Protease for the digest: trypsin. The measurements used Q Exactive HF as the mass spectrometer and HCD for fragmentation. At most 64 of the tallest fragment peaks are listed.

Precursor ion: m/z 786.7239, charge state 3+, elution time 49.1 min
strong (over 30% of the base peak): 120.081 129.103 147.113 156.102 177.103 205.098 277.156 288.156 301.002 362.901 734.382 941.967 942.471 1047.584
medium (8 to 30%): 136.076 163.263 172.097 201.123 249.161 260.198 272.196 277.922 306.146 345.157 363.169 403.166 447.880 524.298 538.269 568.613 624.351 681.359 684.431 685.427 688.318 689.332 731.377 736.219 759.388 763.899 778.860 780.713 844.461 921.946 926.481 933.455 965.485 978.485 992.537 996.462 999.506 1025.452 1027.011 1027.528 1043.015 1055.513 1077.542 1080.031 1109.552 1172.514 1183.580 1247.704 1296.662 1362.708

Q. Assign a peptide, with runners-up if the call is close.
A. GFTGIDQNYDK[+72.0211]PEHPDLVIK
Estimated probability: 90%
Other candidates: n/a

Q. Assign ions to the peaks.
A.
| m/z | ion |
|---|---|
| 120.081 | imm(F) |
| 129.103 | y1-H2O |
| 136.076 | imm(Y) |
| 147.113 | y1 |
| 177.103 | a2 |
| 205.098 | b2 |
| 260.198 | y2 |
| 306.146 | b3 |
| 345.157 | b4-H2O |
| 363.169 | b4 |
| 524.298 | y9 2+ |
| 624.351 | y10 2+ |
| 684.431 | y6 |
| 689.332 | PEHPDL internal |
| 933.455 | y15-NH3 2+ |
| 941.967 | y15 2+ |
| 942.471 | y15 2+ M+1 |
| 1027.011 | y17 2+ |
| 1047.584 | y9 |
| 1077.542 | y18 2+ |
| 1247.704 | y10 |

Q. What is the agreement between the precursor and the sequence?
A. The calculated m/z comes out at 786.7253, for an error of -1.7 ppm.

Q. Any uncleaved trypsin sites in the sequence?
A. None were missed.